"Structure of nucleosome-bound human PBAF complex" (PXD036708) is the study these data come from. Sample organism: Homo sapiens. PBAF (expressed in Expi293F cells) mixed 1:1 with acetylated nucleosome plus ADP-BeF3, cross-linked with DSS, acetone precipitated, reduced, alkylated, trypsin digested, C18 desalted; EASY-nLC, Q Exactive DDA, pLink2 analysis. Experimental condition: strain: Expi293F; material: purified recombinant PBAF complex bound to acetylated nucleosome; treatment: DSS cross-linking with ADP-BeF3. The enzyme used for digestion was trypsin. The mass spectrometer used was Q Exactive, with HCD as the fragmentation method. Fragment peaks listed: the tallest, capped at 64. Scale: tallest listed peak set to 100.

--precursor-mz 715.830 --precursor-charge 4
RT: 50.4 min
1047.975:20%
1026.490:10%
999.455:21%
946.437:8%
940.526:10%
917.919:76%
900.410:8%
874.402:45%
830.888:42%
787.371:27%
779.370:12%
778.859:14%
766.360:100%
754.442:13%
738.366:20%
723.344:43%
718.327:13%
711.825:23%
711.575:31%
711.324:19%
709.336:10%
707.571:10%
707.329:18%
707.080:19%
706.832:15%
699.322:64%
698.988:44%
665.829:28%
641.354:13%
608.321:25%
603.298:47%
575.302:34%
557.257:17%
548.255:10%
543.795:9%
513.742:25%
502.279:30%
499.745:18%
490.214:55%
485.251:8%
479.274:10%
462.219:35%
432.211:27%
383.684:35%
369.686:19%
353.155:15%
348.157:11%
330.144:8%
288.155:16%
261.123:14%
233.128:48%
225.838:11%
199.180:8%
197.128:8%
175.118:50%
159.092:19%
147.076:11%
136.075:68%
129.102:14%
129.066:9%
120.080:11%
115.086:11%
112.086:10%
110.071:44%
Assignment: [Carbamidomethyl]-ASHHIYPYSSSQDDEEWLRPVMR (0.80) or ASH[Carbamidomethyl]HIYPYSSSQDDEEWLRPVMR (0.05)
Positional isomers that this scan does not fully resolve.
From protein: SWI/SNF complex subunit SMARCC1 (SMARCC1, Q92922)
Protein positions: 202-224
Organism: Homo sapiens
Precursor neutral mass: 2859.291 Da
Marked peaks for the first candidate: imm. H = 110.071, imm. R-17 = 112.086, b1 = 129.066, imm. Y = 136.075, imm. W = 159.092, y1 = 175.118, int(PV) = 197.128, int(YP-28) = 233.128, int(YP) = 261.123, int(PYS-18) = 330.144, int(PYS) = 348.157, b3 = 353.155, b6^2 = 383.684, b7^2 = 432.211, a4 = 462.219, y7^2 = 479.274, y4-17 = 485.251, b4 = 490.214, y4 = 502.279, b8^2 = 513.742, y8^2 = 543.795, b9-18^2 = 548.255, b9^2 = 557.257, a5 = 575.302, b5 = 603.298, y9^2 = 608.321, y5-17 = 641.354, y10^2 = 665.829, y17^3 = 698.988, y17^3 iso1 = 699.322, precursor-18^4 = 711.324, precursor-17^4 = 711.575, precursor-17^4 iso1 = 711.825, y11^2 = 723.344, a6 = 738.366, y6-17 = 754.442, b6 = 766.360, y12-17^2 = 778.859, y12^2 = 787.371, y13^2 = 830.888, y14^2 = 874.402, y15^2 = 917.919, y16^2 = 999.455, y17^2 = 1047.975